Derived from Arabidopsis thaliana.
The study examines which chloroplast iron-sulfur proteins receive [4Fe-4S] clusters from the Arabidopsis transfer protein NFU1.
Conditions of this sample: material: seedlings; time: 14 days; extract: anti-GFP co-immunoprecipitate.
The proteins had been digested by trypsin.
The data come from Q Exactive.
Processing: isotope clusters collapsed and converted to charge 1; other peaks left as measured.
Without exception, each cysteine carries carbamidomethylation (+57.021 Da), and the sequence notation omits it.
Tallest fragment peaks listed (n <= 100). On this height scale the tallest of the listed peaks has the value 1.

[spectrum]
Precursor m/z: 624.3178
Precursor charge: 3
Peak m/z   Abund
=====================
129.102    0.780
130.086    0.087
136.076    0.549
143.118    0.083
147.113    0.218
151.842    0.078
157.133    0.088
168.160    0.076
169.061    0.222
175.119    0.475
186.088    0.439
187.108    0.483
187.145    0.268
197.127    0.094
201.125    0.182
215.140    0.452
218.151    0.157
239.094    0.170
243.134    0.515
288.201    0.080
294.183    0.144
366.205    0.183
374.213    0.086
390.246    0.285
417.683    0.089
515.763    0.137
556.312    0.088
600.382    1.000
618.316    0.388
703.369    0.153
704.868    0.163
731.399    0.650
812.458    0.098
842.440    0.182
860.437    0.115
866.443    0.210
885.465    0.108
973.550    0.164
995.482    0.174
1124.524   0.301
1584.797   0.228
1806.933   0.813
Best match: KGLQEFYEEM[Oxidation]PISKR, probability 99%
Molecular formula: C83H131N21O26S
Theoretical neutral mass: 1869.9295 Da
Mass error: +1.1 ppm
Explained intensity: 32%
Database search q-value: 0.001
Measured neutral mass: 1869.932 Da
Peak identities:
mz,ion
136.076,imm Y
175.119,y1
374.213,y6^2+
390.246,y3
556.312,b5
600.382,y5
618.316,precursor-H2O^3+
812.458,y7-CH4SO
866.443,b7
995.482,b8
1124.524,b9